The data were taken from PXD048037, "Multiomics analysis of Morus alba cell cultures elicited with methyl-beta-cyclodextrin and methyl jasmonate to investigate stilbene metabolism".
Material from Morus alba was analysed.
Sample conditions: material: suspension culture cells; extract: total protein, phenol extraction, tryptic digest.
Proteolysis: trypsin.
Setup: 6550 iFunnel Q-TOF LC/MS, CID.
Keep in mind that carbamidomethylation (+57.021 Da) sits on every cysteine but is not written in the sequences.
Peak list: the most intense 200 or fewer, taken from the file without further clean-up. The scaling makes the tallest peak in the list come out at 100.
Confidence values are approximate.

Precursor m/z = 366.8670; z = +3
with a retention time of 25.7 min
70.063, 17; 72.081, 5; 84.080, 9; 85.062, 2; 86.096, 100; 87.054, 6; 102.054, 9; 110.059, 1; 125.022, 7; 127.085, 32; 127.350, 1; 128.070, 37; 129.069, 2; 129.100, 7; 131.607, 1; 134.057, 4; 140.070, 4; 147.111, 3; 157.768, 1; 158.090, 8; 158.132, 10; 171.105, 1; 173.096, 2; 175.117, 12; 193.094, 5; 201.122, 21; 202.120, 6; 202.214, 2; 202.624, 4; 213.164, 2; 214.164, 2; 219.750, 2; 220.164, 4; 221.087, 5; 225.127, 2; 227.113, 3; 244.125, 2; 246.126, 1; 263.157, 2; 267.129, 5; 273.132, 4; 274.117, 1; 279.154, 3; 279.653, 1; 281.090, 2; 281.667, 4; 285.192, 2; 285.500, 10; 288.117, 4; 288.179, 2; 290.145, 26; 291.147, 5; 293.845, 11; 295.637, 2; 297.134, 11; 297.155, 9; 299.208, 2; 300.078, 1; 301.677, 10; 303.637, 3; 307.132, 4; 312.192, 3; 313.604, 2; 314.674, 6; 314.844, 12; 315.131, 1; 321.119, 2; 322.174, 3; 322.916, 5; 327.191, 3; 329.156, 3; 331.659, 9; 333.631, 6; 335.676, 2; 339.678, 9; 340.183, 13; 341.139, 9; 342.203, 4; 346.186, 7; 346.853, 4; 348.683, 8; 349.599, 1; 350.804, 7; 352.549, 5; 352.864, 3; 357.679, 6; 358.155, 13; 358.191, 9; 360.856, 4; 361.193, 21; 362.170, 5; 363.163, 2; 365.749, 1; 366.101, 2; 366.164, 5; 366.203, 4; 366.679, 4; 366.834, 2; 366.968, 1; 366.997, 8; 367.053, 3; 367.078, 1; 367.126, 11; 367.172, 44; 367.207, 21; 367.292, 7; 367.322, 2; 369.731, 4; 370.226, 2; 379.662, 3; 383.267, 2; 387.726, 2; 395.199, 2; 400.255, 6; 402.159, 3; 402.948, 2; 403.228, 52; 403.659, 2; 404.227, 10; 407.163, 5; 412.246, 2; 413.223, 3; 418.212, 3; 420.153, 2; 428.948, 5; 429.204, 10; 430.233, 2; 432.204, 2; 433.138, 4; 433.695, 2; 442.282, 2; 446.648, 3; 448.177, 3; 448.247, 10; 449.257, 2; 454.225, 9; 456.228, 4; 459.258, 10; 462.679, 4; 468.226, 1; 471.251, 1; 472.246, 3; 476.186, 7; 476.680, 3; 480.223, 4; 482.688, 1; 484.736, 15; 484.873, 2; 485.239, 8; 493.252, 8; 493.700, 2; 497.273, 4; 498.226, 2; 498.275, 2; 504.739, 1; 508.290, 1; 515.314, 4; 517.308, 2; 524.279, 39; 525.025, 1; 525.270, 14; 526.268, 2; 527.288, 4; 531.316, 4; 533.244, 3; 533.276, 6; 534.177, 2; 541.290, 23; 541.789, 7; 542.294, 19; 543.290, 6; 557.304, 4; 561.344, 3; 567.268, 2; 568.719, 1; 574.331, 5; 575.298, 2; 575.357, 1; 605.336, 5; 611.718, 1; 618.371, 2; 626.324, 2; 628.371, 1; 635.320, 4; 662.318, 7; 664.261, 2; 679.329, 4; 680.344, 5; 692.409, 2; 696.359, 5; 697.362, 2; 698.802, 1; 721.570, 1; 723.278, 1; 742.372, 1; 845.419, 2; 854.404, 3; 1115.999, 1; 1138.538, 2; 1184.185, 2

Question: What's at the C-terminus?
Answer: Arginine, R.

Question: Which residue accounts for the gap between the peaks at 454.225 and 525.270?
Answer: Observed 71.045, residue mass 71.037, matched to alanine (A).

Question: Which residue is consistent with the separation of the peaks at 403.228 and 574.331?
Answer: The separation is 171.103, consistent with lysine (K) with carbamylation at residue mass 171.101.

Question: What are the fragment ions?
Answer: 86.096 is imm(L/I), 403.228 is y3, 290.145 is y2, 361.193 is precursor-NH3+++, 70.063 is imm(P), 484.736 is y8-NH3++, 525.270 is b5, 340.183 is b3, 175.117 is y1, 102.054 is imm(E), 454.225 is b4, 339.678 is b6-H2O++, 158.090 is y1-NH3, 493.252 is y8++, 485.239 is y8-NH3++ 13C, 348.683 is b6++, 87.054 is imm(N), 314.674 is y5-NH3++, 202.120 is y3++, 291.147 is y2 13C, 696.359 is b6, 574.331 is y4, 557.304 is y4-NH3, 360.856 is precursor-H2O+++, 679.329 is b6-NH3, 312.192 is a3, 279.154 is y4-NH3++, 322.174 is b3-H2O, 697.362 is b6 13C, 471.251 is internal AK[Carbamyl]ID, 742.372 is y6-NH3, 279.653 is y4-NH3++ 13C

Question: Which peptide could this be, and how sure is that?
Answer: LPENAK[Carbamyl]IDR (0.90)

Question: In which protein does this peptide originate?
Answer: SHSP domain-containing protein (L484_006034, W9QP55, Morus notabilis), residues 124 to 132.

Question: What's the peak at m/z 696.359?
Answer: You are looking at b6 at m/z 696.359, which corresponds to the first 6 residues (LPENAK), charge 1+.

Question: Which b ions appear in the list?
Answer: b3, b4, b5 and b6.